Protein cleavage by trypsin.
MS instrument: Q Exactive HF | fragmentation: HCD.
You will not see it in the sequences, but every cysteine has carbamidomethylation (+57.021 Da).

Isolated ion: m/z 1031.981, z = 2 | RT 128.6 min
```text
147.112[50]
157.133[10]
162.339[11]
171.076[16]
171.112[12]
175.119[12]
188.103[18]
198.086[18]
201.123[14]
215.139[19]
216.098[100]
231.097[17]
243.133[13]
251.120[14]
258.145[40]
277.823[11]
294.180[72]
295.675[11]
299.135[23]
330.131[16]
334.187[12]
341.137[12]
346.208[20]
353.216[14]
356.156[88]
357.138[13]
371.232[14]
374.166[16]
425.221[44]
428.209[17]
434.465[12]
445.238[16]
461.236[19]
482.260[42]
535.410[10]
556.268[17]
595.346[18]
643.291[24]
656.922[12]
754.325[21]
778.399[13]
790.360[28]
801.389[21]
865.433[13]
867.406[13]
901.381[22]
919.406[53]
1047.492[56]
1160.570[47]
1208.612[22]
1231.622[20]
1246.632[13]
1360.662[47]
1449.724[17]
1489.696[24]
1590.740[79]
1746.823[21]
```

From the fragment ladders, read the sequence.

The precursor m/z of 1031.981 at charge 2+ translates to a neutral mass of 2061.947 Da.

Stepping through the y ions from the C-terminus, beginning from water plus a proton (19.018):
y1 147.112: +128.094 = K
y2 294.180: +147.068 = F
y3 425.221: +131.041 = M
y4 556.268: +131.047 = M
y5 643.291: +87.023 = S
y6 790.360: +147.069 = F
y7 919.406: +129.046 = E
y8 1047.492: +128.086 = K
y9 1160.570: +113.078 = L/I
y10 1231.622: +71.052 = A
y11 1360.662: +129.040 = E
y12 1489.696: +129.034 = E
y13 1590.740: +101.044 = T
y? 1746.823: +156.083 = tentatively R, or G + V, order unknown
Remaining mass between the last y ion and MH+: 316.13 = tentatively C(+57.02) + R, order unknown

In the b series, reading runs from the N-terminus and begins at a proton (1.007):
b2 216.098: +215.091 = tentatively N + T, or Q + S, order unknown
b4 374.166: +158.068 = tentatively A + S, or G + T, order unknown

Joining the ladders at b 216.098 and y 1746.823: 101.04 = T
Joining the ladders at b 374.166 and y 1746.823: 57.03 = G
Joining the ladders at b 374.166 and y 1590.740: 99.06 = V

Together the steps give <215.091>TGVTEEALKEFSMMFK, with each open stretch written as its mass. L stands for leucine or isoleucine, which have the same mass.

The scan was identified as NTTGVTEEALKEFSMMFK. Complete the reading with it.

NT accounts for the 215.091 gap (calc. 215.091).
Total: 2061.975 Da calculated, 2061.947 Da from the precursor.

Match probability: 0.99
Interpreted peaks:
147.112  y1
294.180  y2
425.221  y3
556.268  y4
643.291  y5
790.360  y6
919.406  y7
1047.492  y8
1160.570  y9
1231.622  y10
1360.662  y11
1489.696  y12
1590.740  y13
1746.823  y15
216.098  b2
374.166  b4
901.381  y7-H2O
198.086  b2-H2O
299.135  b3-H2O
356.156  b4-H2O
357.138  b4-NH3
188.103  a2
201.123  int(VT)
231.097  int(TE)
258.145  int(KE)
330.131  int(EEA)